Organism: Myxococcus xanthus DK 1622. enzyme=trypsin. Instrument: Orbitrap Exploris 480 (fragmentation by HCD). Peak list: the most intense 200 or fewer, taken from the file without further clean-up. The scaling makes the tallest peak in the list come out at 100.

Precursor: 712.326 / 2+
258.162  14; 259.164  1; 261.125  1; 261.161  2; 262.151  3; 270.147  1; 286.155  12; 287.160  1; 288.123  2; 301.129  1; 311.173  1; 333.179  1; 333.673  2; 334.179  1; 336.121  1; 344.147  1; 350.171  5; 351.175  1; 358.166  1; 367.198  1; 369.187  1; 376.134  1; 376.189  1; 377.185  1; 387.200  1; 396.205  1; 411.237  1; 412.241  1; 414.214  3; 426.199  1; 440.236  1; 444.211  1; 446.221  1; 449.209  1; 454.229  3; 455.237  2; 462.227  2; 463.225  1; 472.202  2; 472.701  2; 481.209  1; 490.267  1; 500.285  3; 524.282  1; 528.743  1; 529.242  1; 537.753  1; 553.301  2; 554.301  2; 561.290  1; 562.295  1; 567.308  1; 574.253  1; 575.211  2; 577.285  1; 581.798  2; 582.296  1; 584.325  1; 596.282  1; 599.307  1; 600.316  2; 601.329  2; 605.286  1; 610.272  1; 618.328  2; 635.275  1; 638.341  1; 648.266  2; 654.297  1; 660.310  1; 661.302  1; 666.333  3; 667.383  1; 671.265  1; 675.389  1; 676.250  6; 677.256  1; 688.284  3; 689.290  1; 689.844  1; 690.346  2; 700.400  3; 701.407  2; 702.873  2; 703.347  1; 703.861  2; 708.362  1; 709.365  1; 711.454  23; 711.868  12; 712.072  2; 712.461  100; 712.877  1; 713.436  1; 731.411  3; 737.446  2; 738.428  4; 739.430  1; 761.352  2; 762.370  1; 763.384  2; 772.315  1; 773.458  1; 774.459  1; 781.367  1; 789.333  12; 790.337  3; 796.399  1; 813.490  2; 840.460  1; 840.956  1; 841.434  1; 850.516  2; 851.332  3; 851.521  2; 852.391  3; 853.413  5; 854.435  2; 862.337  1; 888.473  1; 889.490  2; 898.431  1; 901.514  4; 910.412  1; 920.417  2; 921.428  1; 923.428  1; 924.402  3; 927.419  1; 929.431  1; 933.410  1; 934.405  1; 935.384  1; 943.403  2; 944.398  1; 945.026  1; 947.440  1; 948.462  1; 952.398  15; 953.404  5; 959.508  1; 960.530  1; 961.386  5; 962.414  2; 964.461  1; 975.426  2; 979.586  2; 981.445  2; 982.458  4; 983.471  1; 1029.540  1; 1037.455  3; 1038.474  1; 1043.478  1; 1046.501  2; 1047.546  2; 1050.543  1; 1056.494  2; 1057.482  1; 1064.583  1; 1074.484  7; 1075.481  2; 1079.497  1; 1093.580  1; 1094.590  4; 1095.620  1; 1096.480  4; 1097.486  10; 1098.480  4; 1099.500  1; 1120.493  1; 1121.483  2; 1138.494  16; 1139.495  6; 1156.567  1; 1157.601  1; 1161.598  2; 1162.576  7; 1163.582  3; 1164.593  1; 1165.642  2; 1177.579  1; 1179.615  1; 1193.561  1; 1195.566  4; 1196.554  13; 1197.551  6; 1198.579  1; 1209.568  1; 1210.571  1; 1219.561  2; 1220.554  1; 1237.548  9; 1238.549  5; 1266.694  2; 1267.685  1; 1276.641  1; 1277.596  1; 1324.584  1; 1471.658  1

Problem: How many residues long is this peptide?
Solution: A total of 11 residues.

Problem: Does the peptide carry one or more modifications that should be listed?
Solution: Yes, it has carbamidomethylation on C5.

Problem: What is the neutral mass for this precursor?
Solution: 1422.637 Da, where the mass equals 2 times (m/z − 1.00728).

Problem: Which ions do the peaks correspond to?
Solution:
  350.171 y3
  600.316 y5
  763.384 y6
  1037.455 y8
  1138.494 y9
  1324.584 y10
  286.155 b2
  387.200 b3
  961.386 b7
  481.209 b7(2+)
  1074.484 b8
  537.753 b8(2+)
  1237.548 b9
  1120.493 y9-H2O
  1121.483 y9-NH3
  369.187 b3-H2O
  943.403 b7-H2O
  472.202 b7-H2O(2+)
  528.743 b8-H2O(2+)
  610.272 b9-H2O(2+)
  258.162 a2
  933.410 a7
  414.214 int. YHI
  259.164 a2 isotope
  287.160 b2 isotope
  351.175 y3 isotope
  472.701 b7-H2O(2+) isotope
  529.242 b8-H2O(2+) isotope
  934.405 a7 isotope
  944.398 b7-H2O isotope
  1075.481 b8 isotope
  1139.495 y9 isotope
  1238.549 b9 isotope

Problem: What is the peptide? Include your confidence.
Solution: VWTNC(+57.02)YHIYPA, probability 99%

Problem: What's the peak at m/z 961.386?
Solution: The peak at m/z 961.386 belongs to b7, i.e. the first 7 residues (VWTNCYH), charge 1+.

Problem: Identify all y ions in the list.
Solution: y3, y5, y6, y8, y9 and y10.

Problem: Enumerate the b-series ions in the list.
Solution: b2, b3, b7, b8 and b9.